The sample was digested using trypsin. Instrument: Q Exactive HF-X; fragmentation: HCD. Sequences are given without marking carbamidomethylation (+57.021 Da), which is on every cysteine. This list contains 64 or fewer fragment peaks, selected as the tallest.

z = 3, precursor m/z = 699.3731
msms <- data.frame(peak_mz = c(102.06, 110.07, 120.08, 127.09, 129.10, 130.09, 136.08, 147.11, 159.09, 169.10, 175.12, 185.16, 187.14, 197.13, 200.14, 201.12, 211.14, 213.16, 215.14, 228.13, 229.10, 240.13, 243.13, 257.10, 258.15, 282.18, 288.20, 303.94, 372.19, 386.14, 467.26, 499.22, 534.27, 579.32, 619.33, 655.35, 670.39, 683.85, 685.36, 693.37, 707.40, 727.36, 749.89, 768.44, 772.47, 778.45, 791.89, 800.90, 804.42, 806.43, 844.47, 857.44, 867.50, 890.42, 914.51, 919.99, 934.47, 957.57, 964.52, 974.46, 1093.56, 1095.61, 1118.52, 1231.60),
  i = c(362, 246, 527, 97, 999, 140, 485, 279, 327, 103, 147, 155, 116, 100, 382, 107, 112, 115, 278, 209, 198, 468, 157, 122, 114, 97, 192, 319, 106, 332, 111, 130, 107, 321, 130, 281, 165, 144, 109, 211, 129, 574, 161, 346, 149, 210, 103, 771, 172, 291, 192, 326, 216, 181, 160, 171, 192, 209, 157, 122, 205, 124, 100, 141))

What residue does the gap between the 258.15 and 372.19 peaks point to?
With a residue mass of 114.04, asparagine (N) matches the gap of 114.04.

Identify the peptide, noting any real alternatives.
EKNILEYLEWAKPFTSK (confidence 99%)

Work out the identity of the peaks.
y1-H2O = 129.10; immonium F = 120.08; immonium Y = 136.08; b2-H2O = 240.13; a1 = 102.06; immonium W = 159.09; y5 = 579.32; y13^2 = 806.43; y1 = 147.11; precursor-H2O^3 = 693.37; y7 = 778.45; y9 = 1093.56; y15^2 = 919.99; y12^2 = 749.89; y8 = 964.52; y1-NH3 = 130.09; y6 = 707.40; b2 = 258.15; b4-H2O = 467.26; y11^2 = 685.36; b3 = 372.19

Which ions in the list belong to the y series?
y1, y5, y6, y7, y8, y9, y11, y12, y13 and y15.

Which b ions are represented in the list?
b2 and b3.